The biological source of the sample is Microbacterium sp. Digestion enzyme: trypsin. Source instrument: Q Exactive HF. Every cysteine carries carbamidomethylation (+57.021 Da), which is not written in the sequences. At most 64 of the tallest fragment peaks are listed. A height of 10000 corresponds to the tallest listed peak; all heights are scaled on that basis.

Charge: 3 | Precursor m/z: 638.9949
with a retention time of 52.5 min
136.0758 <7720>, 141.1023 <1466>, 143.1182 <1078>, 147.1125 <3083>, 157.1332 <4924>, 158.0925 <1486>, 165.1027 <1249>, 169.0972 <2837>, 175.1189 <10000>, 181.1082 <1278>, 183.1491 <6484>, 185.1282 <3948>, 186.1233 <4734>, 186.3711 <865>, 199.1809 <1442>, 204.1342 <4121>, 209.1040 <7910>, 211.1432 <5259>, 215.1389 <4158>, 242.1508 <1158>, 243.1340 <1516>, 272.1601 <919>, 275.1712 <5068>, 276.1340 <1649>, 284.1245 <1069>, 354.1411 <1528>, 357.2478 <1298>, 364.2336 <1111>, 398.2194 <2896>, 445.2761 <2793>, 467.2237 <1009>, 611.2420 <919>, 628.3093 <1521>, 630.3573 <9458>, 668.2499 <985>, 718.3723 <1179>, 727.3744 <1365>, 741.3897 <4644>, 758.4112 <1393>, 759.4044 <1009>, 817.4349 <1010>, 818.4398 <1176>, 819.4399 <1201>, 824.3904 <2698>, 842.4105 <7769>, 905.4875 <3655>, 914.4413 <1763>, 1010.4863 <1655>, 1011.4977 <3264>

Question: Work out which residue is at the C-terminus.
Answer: Lysine, K.

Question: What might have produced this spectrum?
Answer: {"FIHTEVDPAFQGQGLAGK": "99%"}

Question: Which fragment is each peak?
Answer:
147.11 y1
204.13 y2
275.17 y3
445.28 y5
630.36 y7
758.41 y8
905.49 y9
398.22 b3
628.31 b5
727.37 b6
842.41 b7
1010.49 b9
186.12 y2-H2O
741.39 y8-NH3
824.39 b7-H2O
242.15 internal-GLA
284.12 internal-DPA
467.22 internal-HTEV

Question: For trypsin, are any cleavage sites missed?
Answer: No, none.

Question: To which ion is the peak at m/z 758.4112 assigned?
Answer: m/z 758.4112 corresponds to y8, i.e. the last 8 residues (QGQGLAGK), charge 1+.